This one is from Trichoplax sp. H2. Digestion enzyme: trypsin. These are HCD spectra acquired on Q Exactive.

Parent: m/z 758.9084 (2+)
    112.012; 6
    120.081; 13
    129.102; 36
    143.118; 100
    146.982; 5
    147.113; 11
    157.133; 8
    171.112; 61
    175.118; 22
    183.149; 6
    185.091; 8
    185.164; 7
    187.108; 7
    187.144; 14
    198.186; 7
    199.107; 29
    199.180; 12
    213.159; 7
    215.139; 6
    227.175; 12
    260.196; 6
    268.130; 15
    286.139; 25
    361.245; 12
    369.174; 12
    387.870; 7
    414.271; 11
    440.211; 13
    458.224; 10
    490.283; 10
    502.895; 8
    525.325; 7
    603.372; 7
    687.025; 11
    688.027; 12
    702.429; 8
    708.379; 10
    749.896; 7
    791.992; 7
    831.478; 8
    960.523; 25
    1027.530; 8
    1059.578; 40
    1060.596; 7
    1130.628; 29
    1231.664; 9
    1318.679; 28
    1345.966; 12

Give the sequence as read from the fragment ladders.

The precursor m/z of 758.9084 at charge 2+ translates to a neutral mass of 1515.802 Da.

Series: y; read from: C-terminus; start: water plus a proton (19.018):
y1 147.113: +128.095 = K
y2 260.196: +113.083 = L/I
y3 361.245: +101.049 = T
y4 490.283: +129.038 = E
y5 603.372: +113.089 = L/I
y6 702.429: +99.057 = V
y7 831.478: +129.049 = E
y8 960.523: +129.045 = E
y9 1059.578: +99.055 = V
y10 1130.628: +71.050 = A
y11 1231.664: +101.036 = T
Gap between the last y ion and the whole peptide (MH+): 285.15 = a gap that fits E + R, or V + W (order open)

b fragments, read from the N-terminus, starting with one proton (1.007):
b2 199.107: +198.100 = a gap that fits P + T (order open)
b3 286.139: +87.032 = S
b5 458.224: +172.085 = a gap that fits A + T (order open)
b? 1027.530: +569.306 = an unread stretch

These steps get as far as <198.100>STAVEEVLETLK, leaving the gaps open. L stands for leucine or isoleucine, which have the same mass.

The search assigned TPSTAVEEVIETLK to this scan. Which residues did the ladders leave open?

198.100: TP, 198.100 by calculation
The whole peptide comes to 1515.803 Da, against 1515.802 measured.

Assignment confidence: very strong
Annotation: 147.11 y1; 260.20 y2; 361.25 y3; 490.28 y4; 603.37 y5; 702.43 y6; 831.48 y7; 960.52 y8; 1059.58 y9; 1130.63 y10; 1231.66 y11; 708.38 y13 2+; 199.11 b2; 286.14 b3; 458.22 b5; 1027.53 b10; 129.10 y1-H2O; 268.13 b3-H2O; 369.17 b4-H2O; 440.21 b5-H2O; 171.11 a2; 749.90 parent-H2O 2+; 185.09 internal-PS; 185.16 internal-VI-CO; 187.14 internal-TL-CO; 213.16 internal-VI; 215.14 internal-TL